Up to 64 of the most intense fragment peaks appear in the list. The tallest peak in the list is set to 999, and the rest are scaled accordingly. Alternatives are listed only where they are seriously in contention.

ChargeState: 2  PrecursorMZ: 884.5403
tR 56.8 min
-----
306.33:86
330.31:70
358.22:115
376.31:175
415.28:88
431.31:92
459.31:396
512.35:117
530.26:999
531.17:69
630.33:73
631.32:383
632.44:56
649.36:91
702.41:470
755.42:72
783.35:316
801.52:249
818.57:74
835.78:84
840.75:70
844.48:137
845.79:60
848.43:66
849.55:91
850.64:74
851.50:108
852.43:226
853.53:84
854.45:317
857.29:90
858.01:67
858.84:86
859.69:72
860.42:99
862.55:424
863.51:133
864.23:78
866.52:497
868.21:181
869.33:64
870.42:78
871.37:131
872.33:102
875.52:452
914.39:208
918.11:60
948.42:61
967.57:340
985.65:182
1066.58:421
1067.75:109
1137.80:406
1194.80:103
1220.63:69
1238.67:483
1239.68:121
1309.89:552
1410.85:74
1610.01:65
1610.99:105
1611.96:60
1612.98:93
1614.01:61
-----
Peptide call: [+229.1629]-GATPGK[+42.0106]ALVATPGK[+229.1629]
Certainty: 0.99
Modified residues: a TMT 6/10/11-plex tag on the N-terminus, acetylation on K6 and a TMT 6/10/11-plex tag on K14
Chemical formula: C74[13C]8H140N18[15N]2O22
Monoisotopic mass: 1767.0660 Da
Share of listed intensity explained: 66%
Bonds covered: 9 of 13
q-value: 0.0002
Protein's organism: Homo sapiens
Peak identities:
376.31 y1
530.26 y3
631.32 y4
702.41 y5
801.52 y6
914.39 y7
985.65 y8
1309.89 y11
1410.85 y12
358.22 b2
459.31 b3
783.35 b6
854.45 b7
967.57 b8
1066.58 b9
1137.80 b10
1238.67 b11
415.28 y2-H2O
512.35 y3-H2O
1194.80 y10-H2O
1220.63 b11-H2O
330.31 a2
431.31 a3
755.42 a6
875.52 p-H2O 2+
531.17 y3 M+1
632.44 y4 M+1
1067.75 b9 M+1
1239.68 b11 M+1

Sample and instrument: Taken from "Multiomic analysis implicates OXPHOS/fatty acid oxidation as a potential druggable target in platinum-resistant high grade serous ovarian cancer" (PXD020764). The sample was sourced from Homo sapiens. Sample conditions: material: cells; health: high grade serous ovarian cancer; extract: acetyl-lysine peptide enrichment (acetylome); multiplexed conditions: cell line pairs (platinum-sensitive and resistant), carboplatin 8 h, 24 h or vehicle, plus bridge channel. The protease here was trypsin. Fragmentation was carried out by CID, with Orbitrap Fusion as the instrument. Fragments were measured at unit resolution, so match them within 0.5 m/z.